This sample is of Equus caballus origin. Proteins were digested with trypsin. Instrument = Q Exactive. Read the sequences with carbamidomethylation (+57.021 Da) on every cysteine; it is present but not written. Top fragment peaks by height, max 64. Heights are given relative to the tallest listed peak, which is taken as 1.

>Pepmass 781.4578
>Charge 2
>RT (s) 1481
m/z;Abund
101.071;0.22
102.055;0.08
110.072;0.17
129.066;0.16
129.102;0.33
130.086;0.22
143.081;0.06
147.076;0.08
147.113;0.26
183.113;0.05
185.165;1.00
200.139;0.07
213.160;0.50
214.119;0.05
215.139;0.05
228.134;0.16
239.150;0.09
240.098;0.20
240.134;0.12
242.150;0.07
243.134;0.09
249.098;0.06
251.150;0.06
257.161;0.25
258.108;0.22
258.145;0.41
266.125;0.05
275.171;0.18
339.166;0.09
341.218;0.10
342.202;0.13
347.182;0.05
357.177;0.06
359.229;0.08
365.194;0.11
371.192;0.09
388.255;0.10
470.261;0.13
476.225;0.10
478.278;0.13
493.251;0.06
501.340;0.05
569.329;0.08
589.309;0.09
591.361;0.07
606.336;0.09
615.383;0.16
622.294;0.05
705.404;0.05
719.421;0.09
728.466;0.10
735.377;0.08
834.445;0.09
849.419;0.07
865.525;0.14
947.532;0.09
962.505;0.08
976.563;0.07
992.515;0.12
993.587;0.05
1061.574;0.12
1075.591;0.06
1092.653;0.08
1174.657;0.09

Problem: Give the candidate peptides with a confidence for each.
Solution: VIEQVQHINLLQK - 99%

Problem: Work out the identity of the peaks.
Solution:
101.071: imm. Q
102.055: imm. E
110.072: imm. H
129.102: y1-H2O
130.086: y1-NH3
147.113: y1
185.165: a2
200.139: internal-QV-CO
213.160: b2
215.139: internal-IE-CO
228.134: internal-QV
240.098: internal-EQ-H2O
242.150: internal-LQ
243.134: internal-IE
251.150: internal-HI
257.161: y2-H2O
258.108: internal-EQ
258.145: y2-NH3
266.125: internal-QH
275.171: y2
339.166: internal-EQV-H2O
341.218: internal-INL
342.202: b3
357.177: internal-EQV
365.194: internal-VQH
371.192: internal-IEQ
388.255: y3
470.261: b4
478.278: internal-VQHI
493.251: internal-QVQH
501.340: y4
569.329: b5
615.383: y5
728.466: y6
834.445: b7
865.525: y7
947.532: b8
976.563: y8-NH3
993.587: y8
1061.574: b9
1092.653: y9
1174.657: b10

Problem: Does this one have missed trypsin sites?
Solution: Zero.

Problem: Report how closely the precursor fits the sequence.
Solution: Referenced to the computed m/z of 781.4567, the error is +1.5 ppm.

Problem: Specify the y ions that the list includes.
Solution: y1, y2, y3, y4, y5, y6, y7, y8 and y9.